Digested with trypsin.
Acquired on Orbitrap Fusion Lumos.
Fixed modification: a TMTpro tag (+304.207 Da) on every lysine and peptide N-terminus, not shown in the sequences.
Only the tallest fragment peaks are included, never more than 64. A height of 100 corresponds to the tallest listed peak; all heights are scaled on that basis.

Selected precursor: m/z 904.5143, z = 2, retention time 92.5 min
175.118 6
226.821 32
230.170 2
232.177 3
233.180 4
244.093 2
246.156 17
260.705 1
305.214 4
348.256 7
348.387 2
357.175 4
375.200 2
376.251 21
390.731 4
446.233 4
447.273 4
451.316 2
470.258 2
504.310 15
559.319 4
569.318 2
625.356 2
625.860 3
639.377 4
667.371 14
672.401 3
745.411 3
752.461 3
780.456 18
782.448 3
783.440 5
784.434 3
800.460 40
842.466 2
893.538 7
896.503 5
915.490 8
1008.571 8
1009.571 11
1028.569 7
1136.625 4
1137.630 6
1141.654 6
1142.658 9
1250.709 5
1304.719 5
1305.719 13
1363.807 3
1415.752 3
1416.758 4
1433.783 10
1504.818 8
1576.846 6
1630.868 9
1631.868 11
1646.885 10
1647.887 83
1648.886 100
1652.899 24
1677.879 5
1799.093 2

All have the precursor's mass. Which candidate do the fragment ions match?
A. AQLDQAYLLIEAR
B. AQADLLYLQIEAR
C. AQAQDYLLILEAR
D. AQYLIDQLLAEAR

The answer is D, AQYLIDQLLAEAR. b and y ions with a match: 6 for A, 6 for B, 6 for C and 18 for D.

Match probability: 0.99
Annotation:
* 175.118 = y1
* 246.156 = y2
* 305.214 = intact tag
* 348.256 = a1
* 357.175 = internal IDQ
* 375.200 = y3
* 376.251 = b1
* 446.233 = y4
* 470.258 = internal LIDQ
* 504.310 = b2
* 559.319 = y5
* 639.377 = a3
* 667.371 = b3
* 672.401 = y6
* 752.461 = a4
* 780.456 = b4
* 782.448 = y7-H2O
* 783.440 = y7-NH3
* 800.460 = y7
* 893.538 = b5
* 915.490 = y8
* 1008.571 = b6
* 1028.569 = y9
* 1136.625 = b7
* 1141.654 = y10
* 1304.719 = y11
* 1415.752 = y12-NH3
* 1416.758 = y12-NH3 M+1